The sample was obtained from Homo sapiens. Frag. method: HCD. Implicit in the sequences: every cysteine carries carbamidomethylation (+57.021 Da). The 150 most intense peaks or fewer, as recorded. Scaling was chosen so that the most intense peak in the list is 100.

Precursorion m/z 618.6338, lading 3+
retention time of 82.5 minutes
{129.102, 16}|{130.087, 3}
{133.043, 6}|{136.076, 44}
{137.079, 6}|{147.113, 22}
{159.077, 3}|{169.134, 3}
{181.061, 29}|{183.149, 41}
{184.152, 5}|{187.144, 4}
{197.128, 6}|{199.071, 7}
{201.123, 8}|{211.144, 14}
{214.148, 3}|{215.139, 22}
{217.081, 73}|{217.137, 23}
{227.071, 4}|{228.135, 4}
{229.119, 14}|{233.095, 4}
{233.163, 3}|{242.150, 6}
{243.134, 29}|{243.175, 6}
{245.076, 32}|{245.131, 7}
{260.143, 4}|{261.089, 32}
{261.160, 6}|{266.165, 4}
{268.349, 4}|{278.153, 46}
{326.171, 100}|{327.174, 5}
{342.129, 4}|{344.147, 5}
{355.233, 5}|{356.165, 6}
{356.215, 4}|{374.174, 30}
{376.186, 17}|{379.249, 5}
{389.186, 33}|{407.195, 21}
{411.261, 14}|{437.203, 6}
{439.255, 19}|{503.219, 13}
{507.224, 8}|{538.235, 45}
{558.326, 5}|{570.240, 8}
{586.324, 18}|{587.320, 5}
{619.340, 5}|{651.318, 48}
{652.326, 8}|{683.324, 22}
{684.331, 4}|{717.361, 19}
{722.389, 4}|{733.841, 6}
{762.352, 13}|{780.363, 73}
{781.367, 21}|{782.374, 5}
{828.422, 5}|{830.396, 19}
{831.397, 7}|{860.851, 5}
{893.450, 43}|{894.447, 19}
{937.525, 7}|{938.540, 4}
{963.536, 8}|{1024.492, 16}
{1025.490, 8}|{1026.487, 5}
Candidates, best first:
#1 DEPIDLFMIEIMEMK (99%)
Modified residues: none; Chemical formula: C82H132N16O26S3; Intensity explained: 83%; Bond coverage: 12 of 14; Protein: T-complex protein 1 subunit zeta (CCT6A, P40227); Measured neutral mass: 1852.880 Da; Order not shown by the fragments: D1-E2, I4-D5
Annotated peaks:
  147.113 y1
  278.153 y2
  407.195 y3
  538.235 y4
  651.318 y5
  780.363 y6
  893.450 y7
  1024.492 y8
  245.076 b2
  342.129 b3
  570.240 b5
  683.324 b6
  830.396 b7
  129.102 y1-H2O
  130.087 y1-NH3
  260.143 y2-H2O
  389.186 y3-H2O
  762.352 y6-H2O
  437.203 b4-H2O
  217.081 a2
  183.149 internal PI-CO
  201.123 internal ID-CO
  211.144 internal PI
  215.139 internal IE-CO
  217.137 internal MI-CO
  229.119 internal ID
  233.095 internal ME-CO
  233.163 internal LF-CO
  243.134 internal IE
  245.131 internal MI
  261.089 internal ME
  261.160 internal LF
  326.171 internal PID
  356.165 internal MIE-H2O
  356.215 internal IEI
  374.174 internal MIE
  376.186 internal DLF
  439.255 internal PIDL
  503.219 internal EIME
  507.224 internal DLFM
  586.324 internal PIDLF
  717.361 internal PIDLFM
  184.152 internal PI-CO+i
  327.174 internal PID+i
  652.326 y5+i
  684.331 b6+i
  781.367 y6+i
  782.374 y6+2i
  831.397 b7+i
  894.447 y7+i
  1025.490 y8+i
  1026.487 y8+2i